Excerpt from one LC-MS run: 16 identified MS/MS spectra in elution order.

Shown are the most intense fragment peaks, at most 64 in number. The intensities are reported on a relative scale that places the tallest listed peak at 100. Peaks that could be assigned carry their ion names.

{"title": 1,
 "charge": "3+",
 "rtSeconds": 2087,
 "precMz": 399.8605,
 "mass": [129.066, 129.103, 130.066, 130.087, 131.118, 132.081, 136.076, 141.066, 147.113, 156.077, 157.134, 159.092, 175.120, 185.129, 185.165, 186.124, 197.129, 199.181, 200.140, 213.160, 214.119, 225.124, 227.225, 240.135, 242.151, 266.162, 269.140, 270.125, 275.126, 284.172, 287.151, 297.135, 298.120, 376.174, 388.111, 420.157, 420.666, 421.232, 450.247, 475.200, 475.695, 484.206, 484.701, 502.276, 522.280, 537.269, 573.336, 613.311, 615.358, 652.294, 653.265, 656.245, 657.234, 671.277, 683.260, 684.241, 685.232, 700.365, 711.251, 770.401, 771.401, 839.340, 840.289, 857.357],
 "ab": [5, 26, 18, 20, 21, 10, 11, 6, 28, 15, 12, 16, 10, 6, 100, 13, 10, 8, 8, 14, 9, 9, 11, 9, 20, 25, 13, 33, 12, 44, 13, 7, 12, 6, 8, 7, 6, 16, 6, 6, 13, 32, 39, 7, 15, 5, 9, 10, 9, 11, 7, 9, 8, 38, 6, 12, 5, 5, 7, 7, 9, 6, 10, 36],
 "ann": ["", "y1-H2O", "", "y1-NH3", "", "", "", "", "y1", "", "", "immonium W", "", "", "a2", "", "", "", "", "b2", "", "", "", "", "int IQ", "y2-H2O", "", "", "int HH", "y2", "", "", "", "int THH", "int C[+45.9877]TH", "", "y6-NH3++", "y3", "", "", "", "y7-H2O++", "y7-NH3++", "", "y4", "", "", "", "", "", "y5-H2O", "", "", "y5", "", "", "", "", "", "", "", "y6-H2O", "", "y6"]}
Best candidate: VIQWC[+45.9877]THHK
Reliability: very likely, 90%

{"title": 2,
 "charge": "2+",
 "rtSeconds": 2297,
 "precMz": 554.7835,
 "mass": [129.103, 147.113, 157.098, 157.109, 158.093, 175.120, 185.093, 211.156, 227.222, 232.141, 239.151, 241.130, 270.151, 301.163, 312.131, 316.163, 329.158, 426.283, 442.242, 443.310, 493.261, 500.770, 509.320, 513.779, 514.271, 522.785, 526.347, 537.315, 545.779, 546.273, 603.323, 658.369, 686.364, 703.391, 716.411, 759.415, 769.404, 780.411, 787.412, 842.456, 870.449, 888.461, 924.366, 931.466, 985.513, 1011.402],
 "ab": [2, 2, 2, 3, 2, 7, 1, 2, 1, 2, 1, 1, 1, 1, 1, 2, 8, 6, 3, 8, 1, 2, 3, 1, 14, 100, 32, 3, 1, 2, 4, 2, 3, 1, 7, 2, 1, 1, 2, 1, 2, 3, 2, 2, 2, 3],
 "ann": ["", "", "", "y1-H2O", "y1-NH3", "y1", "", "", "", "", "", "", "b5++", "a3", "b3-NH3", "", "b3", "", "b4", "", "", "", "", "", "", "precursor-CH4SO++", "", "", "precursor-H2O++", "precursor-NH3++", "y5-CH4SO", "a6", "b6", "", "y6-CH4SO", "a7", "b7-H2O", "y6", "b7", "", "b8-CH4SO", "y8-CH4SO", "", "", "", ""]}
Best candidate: RGDLPFTM(ox)R
Reliability: very likely, 90%
Residues the ladder does not order: R1-D3

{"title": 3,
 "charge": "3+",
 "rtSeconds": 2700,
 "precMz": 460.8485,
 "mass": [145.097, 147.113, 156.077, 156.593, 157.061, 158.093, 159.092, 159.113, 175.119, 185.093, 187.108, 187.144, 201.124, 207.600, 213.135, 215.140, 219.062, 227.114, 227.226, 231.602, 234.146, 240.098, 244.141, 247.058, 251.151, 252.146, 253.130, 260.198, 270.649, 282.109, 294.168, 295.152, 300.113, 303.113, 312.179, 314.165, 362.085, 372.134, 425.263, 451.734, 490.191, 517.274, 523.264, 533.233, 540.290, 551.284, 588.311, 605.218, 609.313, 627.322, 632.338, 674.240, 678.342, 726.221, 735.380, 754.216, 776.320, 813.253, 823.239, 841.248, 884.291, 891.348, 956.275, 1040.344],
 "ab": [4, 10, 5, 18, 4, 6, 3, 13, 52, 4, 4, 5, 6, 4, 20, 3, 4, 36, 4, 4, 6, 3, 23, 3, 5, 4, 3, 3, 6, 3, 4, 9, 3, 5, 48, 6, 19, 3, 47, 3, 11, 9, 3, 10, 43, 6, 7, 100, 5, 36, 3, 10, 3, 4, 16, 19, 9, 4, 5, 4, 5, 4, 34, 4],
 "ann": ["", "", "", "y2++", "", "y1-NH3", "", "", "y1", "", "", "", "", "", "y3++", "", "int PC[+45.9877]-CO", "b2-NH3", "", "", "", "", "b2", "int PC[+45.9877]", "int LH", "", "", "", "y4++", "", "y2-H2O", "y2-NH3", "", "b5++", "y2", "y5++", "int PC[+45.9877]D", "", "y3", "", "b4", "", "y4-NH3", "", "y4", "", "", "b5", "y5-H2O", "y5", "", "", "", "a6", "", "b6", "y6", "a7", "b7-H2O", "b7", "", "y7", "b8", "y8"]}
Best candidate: SRPC[+45.9877]DC[+45.9877]SDLHR
Reliability: very likely, 90%

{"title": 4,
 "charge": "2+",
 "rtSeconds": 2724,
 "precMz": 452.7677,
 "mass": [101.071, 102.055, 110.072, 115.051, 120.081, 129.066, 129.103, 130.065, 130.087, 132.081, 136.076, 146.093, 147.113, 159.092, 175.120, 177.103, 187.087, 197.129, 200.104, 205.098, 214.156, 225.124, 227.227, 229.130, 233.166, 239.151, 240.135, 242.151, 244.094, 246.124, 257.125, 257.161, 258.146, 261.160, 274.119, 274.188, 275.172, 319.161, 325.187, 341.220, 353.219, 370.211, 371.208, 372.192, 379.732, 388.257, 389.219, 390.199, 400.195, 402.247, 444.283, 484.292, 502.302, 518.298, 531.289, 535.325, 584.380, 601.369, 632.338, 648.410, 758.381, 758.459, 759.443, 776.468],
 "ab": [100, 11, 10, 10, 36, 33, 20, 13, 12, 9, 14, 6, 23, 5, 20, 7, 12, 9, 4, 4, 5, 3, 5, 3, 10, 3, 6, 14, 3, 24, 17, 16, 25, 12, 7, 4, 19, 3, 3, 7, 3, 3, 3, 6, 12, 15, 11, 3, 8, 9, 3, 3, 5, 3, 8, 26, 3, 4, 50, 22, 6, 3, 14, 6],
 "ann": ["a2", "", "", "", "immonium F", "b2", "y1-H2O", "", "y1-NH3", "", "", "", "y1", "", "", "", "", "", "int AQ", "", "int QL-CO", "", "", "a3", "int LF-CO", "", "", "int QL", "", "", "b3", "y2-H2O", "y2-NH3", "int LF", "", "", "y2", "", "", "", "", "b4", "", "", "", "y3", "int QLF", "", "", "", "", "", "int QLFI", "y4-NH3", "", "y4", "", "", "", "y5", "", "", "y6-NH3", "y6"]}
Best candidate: GAQLFIQK
Reliability: near certain, 99%
Residues the ladder does not order: G1-A2

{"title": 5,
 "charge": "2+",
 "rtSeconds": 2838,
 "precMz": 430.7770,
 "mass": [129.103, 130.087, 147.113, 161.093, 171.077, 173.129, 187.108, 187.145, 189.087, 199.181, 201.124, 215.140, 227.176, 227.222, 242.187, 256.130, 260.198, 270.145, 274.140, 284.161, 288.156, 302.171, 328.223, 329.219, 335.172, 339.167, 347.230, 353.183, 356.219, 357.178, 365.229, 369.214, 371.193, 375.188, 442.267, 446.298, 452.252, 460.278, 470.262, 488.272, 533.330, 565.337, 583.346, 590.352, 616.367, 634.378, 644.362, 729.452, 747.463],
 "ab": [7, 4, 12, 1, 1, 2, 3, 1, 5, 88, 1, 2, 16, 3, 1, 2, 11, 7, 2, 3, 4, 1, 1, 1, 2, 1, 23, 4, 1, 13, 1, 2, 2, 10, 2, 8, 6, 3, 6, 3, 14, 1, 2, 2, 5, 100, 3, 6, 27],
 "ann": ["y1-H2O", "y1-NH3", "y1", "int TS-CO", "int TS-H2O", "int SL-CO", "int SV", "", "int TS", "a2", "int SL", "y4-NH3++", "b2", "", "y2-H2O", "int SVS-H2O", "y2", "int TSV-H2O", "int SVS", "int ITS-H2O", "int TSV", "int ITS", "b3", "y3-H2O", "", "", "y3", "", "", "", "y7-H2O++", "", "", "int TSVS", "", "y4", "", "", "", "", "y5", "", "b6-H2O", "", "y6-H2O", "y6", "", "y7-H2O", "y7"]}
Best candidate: IITSVSLK
Reliability: near certain, 99%
Residues the ladder does not order: none

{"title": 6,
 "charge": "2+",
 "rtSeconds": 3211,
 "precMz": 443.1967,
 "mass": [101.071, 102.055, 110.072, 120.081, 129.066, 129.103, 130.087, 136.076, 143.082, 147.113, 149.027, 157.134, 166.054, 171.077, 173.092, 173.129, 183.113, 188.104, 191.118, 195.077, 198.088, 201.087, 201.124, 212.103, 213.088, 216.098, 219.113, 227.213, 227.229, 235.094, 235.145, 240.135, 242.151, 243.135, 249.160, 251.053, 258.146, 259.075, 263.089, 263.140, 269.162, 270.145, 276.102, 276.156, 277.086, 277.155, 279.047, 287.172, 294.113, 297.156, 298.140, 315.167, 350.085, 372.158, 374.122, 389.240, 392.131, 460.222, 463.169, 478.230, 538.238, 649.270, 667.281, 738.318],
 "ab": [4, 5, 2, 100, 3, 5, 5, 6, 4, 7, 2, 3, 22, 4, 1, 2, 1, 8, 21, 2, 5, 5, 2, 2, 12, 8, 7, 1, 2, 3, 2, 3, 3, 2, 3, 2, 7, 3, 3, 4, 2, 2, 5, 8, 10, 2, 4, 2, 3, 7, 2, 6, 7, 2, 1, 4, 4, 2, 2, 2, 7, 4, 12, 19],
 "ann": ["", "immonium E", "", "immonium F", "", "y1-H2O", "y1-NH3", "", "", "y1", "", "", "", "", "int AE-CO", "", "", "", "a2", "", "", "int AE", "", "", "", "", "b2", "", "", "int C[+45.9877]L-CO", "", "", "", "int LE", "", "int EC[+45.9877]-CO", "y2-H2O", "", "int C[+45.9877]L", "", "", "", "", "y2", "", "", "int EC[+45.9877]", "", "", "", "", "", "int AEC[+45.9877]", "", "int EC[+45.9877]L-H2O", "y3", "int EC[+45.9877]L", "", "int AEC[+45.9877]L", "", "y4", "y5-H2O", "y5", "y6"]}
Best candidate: FAEC[+45.9877]LEK
Reliability: very likely, 90%

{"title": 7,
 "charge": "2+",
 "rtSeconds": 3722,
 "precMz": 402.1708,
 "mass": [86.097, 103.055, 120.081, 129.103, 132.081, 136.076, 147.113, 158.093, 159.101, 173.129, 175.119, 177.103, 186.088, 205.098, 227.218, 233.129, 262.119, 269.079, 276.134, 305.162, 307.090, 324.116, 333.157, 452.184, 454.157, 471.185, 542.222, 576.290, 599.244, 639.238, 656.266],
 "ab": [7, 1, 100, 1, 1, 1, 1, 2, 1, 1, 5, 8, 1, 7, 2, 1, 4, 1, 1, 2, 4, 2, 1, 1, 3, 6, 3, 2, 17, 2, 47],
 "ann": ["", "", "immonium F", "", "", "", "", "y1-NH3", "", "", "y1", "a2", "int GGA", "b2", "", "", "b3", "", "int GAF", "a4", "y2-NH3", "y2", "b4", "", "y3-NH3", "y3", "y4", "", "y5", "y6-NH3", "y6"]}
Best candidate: FGGAFC[+45.9877]R
Reliability: very likely, 90%

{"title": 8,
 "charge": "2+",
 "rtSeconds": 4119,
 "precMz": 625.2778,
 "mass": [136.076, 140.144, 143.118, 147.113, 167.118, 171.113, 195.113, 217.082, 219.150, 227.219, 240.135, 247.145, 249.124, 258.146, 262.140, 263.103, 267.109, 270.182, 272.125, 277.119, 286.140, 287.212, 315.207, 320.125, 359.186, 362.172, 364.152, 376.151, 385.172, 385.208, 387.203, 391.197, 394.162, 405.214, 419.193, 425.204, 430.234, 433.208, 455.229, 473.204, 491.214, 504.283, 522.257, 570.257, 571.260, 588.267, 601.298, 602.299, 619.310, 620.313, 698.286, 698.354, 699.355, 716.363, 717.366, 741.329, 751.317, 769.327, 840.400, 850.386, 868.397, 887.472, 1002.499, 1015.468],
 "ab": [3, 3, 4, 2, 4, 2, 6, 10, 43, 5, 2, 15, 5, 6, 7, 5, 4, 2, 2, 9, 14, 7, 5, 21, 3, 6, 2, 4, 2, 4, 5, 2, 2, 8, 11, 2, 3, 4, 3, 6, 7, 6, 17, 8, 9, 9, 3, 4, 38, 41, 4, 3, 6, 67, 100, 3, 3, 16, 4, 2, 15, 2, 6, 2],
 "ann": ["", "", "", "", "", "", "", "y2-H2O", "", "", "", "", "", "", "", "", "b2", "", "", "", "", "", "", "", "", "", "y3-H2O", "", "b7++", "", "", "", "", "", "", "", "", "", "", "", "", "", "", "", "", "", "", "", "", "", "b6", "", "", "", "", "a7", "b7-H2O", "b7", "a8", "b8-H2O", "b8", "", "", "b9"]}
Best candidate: HETWSGAVFES
Reliability: very likely, 90%
Residues the ladder does not order: H1-E2, T3-G6, E10-S11
Probably co-isolated: VFDGIPPPYDK (2+, m/z 624.32): y1 147.113, b2 247.145, y2 262.140, b3 362.172, b4 419.193, y3 425.204, y4 522.257, y5 619.310, y6 716.363

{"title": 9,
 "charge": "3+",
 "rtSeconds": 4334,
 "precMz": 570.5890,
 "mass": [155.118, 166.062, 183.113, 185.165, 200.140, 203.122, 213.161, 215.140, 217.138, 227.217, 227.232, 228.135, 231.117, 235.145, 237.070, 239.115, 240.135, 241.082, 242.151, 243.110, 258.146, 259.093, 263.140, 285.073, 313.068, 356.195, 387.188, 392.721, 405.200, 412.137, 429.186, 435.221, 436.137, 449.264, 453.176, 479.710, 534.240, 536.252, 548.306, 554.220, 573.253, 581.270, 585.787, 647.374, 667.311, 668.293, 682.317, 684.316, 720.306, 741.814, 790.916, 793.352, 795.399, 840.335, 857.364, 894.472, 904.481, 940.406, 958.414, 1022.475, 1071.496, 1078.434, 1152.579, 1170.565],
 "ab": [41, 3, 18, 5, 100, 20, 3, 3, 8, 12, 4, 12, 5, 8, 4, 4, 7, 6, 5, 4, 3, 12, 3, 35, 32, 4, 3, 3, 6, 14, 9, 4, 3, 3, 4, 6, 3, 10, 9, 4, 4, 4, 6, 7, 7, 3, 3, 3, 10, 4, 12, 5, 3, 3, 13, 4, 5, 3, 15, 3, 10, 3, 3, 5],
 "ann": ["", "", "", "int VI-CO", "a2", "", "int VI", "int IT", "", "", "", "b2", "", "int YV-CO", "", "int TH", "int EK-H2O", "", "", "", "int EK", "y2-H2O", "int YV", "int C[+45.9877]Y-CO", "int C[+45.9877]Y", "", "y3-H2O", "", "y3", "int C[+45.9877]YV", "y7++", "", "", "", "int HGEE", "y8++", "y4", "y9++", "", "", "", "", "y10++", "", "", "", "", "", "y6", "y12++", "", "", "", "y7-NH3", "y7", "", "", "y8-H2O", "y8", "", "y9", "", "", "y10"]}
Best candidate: NIC[+45.9877]YVITHGEEKEE
Reliability: very likely, 90%

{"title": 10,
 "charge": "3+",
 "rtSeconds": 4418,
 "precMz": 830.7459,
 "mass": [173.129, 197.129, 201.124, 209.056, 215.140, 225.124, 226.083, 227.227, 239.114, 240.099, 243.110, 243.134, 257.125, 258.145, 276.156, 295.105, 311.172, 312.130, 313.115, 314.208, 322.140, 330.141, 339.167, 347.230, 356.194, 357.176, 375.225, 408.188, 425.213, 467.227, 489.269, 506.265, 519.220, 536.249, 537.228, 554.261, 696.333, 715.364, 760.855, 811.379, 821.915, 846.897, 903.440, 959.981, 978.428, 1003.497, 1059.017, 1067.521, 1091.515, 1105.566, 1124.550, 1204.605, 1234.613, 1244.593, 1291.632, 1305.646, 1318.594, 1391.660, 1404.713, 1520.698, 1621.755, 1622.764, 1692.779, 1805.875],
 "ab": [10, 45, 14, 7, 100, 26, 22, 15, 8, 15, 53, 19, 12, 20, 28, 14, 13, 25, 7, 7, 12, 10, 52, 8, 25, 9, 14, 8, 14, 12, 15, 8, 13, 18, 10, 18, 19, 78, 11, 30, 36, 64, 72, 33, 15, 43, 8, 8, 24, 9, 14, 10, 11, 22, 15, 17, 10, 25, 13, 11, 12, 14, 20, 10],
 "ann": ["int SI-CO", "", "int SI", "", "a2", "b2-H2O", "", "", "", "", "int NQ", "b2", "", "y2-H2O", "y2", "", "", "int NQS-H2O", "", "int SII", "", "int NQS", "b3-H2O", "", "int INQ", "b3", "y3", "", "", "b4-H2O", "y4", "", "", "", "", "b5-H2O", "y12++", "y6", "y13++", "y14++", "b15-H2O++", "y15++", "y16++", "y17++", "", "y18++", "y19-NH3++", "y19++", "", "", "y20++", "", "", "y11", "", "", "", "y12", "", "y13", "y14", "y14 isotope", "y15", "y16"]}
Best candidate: EINQSIIATEFGSNRDPENVEK
Reliability: near certain, 99%
Residues the ladder does not order: E1-I2, G12-D16, P17-E18, E21-K22

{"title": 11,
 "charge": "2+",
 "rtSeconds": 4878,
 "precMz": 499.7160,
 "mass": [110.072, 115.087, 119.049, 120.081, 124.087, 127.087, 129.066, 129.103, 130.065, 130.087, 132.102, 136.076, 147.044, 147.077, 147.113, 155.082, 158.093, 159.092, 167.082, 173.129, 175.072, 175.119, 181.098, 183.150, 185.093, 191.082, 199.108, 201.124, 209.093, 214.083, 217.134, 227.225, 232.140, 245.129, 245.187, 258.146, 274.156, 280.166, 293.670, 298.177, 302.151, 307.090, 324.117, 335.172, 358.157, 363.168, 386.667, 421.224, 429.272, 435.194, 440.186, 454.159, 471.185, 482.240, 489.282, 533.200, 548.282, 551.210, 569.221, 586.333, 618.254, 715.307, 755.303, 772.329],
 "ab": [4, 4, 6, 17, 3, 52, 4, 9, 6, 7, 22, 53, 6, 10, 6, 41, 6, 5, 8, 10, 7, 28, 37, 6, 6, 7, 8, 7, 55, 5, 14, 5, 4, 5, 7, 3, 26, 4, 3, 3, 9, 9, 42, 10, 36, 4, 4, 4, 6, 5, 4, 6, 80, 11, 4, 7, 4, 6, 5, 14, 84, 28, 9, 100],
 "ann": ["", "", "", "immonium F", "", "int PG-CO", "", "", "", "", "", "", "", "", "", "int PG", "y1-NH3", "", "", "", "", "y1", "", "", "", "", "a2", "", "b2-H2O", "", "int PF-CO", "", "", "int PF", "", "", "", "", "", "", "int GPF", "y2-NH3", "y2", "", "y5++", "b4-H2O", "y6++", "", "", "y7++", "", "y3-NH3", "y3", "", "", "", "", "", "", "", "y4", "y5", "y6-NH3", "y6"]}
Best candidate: EPGPFFC[+45.9877]R
Reliability: very likely, 90%

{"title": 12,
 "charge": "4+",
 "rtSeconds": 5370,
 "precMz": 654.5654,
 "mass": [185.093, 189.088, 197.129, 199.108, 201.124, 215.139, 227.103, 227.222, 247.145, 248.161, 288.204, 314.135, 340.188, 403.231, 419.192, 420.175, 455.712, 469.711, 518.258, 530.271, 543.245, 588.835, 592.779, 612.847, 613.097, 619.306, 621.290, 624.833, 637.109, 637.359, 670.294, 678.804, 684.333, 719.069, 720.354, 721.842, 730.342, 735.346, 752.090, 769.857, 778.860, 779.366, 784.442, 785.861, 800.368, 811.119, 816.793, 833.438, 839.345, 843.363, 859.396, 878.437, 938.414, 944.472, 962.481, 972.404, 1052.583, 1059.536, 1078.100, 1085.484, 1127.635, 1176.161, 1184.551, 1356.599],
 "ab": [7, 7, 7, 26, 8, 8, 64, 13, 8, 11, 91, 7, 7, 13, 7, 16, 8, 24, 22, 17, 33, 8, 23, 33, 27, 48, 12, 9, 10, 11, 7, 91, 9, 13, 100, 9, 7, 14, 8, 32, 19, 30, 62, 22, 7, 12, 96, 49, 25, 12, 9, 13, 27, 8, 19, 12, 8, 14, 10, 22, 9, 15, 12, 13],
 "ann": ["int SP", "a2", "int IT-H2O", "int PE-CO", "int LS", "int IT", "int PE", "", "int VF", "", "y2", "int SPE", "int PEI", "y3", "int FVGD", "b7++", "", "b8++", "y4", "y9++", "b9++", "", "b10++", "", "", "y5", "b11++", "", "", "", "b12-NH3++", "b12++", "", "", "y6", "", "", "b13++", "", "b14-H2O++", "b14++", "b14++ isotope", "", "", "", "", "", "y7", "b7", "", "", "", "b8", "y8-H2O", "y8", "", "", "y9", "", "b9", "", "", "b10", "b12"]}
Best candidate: DTSNHFHVFVGDLSPEITTDDIR
Reliability: near certain, 99%
Residues the ladder does not order: D1-H7, I22-R23

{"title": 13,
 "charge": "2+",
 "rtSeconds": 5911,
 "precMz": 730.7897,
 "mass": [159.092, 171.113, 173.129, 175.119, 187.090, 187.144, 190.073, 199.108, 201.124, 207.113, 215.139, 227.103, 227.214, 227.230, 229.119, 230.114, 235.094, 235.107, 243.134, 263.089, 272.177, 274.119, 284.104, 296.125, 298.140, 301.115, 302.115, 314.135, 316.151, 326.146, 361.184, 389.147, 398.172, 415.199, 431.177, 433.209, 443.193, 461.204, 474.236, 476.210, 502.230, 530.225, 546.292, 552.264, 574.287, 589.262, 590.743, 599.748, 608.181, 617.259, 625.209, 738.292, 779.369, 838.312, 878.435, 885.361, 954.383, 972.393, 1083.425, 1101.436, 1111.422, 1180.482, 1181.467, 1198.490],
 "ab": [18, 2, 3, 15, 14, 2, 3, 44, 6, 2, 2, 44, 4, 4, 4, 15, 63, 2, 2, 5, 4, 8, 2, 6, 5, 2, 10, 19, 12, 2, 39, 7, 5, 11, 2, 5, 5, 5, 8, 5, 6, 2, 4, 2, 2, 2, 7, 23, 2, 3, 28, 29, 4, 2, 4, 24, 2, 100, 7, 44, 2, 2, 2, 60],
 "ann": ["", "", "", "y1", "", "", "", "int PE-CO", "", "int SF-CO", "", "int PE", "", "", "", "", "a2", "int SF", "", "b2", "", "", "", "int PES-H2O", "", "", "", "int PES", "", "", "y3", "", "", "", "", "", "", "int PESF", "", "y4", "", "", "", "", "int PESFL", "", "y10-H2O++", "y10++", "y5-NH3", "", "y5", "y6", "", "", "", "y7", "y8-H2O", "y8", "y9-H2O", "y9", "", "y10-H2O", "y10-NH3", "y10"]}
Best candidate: C[+45.9877]IPESFLC[+45.9877]DGER
Reliability: very likely, 90%

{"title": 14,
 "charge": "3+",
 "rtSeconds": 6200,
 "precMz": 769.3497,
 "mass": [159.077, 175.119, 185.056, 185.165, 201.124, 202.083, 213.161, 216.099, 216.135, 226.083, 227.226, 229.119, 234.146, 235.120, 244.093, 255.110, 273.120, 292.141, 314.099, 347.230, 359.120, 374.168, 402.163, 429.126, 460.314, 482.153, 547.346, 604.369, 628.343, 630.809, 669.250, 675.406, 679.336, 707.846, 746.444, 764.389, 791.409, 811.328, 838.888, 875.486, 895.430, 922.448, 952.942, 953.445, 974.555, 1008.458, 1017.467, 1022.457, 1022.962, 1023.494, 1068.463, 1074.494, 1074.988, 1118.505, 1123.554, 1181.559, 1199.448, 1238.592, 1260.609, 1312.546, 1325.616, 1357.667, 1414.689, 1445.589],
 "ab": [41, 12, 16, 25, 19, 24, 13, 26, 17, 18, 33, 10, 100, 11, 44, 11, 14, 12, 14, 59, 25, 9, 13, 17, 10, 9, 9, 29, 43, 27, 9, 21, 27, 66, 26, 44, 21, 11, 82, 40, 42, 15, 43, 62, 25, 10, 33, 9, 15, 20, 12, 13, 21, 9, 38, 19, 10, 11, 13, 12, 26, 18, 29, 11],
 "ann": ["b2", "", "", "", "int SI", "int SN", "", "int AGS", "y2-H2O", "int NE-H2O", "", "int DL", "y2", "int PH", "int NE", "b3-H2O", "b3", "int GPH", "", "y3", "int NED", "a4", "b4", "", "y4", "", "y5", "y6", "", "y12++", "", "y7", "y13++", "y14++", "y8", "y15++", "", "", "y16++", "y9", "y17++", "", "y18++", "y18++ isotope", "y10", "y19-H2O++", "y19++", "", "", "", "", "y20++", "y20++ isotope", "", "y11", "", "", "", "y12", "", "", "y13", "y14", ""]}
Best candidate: ASNEDLC[+45.9877]LGPHC[+45.9877]VEAAGSILSK
Reliability: very likely, 90%

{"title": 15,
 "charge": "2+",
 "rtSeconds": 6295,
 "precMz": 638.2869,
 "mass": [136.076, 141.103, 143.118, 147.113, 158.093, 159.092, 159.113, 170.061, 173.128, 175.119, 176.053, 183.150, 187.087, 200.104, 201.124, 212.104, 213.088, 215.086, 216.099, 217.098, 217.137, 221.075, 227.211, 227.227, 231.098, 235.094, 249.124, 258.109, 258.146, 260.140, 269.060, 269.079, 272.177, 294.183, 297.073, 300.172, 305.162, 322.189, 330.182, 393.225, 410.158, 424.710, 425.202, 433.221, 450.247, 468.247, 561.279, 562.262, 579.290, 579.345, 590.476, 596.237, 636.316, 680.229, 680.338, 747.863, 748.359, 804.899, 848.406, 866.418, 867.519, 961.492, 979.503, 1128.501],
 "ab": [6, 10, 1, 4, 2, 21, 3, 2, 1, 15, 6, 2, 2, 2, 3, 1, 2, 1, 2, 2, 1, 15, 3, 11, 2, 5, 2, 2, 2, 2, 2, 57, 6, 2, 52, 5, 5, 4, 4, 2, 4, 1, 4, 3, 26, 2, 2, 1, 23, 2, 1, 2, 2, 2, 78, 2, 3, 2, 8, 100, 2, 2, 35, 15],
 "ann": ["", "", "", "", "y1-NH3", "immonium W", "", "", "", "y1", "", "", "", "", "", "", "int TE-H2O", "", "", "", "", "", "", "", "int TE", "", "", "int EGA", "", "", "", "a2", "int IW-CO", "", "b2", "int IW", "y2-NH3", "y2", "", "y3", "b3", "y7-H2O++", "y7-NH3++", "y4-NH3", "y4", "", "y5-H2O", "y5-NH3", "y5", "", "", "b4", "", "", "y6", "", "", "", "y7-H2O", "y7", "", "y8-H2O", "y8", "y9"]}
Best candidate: FC[+45.9877]IWTEGAFR
Reliability: very likely, 90%

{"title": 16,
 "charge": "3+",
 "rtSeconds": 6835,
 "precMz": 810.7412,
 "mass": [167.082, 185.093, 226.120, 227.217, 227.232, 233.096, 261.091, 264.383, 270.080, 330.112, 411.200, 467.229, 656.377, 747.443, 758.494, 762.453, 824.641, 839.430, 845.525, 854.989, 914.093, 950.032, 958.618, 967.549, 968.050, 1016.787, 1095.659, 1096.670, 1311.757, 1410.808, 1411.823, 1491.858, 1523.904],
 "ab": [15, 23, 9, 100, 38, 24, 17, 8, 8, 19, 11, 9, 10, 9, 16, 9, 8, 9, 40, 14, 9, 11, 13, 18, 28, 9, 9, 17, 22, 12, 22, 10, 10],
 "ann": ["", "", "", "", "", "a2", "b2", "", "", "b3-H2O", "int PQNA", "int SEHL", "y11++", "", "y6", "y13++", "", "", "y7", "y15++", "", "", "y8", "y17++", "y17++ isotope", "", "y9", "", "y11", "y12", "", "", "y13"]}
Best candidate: EMSC[+45.9877]PQNALVSEHLSPLLLFR
Reliability: very likely, 90%

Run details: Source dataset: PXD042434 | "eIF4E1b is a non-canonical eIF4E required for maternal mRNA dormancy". Sample organism: Danio rerio. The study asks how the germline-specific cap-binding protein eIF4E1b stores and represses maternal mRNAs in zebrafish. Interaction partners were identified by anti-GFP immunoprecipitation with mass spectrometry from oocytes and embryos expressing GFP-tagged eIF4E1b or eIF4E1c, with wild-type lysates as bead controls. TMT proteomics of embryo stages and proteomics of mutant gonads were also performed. Protein cleavage by trypsin. The technique used to fragment the peptides was HCD.